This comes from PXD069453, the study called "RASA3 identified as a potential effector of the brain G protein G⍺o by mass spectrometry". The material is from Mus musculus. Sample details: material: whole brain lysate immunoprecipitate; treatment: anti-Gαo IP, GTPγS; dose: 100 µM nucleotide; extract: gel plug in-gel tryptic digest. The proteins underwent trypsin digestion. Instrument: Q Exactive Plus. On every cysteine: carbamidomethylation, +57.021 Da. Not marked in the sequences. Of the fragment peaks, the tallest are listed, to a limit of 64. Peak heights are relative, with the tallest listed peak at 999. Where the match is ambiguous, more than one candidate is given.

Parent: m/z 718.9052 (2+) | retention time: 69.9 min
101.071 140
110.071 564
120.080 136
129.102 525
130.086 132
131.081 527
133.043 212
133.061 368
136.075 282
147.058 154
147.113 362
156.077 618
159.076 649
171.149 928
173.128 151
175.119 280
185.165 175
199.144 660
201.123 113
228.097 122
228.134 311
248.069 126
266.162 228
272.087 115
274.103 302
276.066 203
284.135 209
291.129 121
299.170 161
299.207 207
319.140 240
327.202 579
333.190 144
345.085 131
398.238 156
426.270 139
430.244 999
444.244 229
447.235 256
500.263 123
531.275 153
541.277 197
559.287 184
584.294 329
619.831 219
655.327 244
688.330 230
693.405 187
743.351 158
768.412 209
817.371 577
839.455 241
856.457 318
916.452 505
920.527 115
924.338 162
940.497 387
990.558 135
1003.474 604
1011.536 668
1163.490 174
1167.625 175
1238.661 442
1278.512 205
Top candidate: VVAGVATALAHKYH
Match confidence: 99%
Modified residues: none | Theoretical neutral mass: 1435.7936 Da | Precursor error: +1.6 ppm | Bonds covered: 12 of 13 | Order not shown by the fragments: none
Ion assignments: imm. H 110.07; imm. Y 136.08; y1 156.08; a2 171.15; b2 199.14; internal-VAG 228.13; internal-AGVA 299.17; a4 299.21; y2 319.14; b4 327.20; b5 426.27; y3 447.24; internal-AHKY 500.26; y4 584.29; y12++ 619.83; y5 655.33; y6 768.41; y7 839.46; y8 940.50; y9 1011.54; y11 1167.63; y12 1238.66
Probable second peptide in the scan: SADCSVEEEPWK/2 at m/z 718.80, with y1 147.11; b2 159.08; b3 274.10; y2 333.19; y3 430.24; y4 559.29; y5 688.33; y6 817.37; y8 1003.47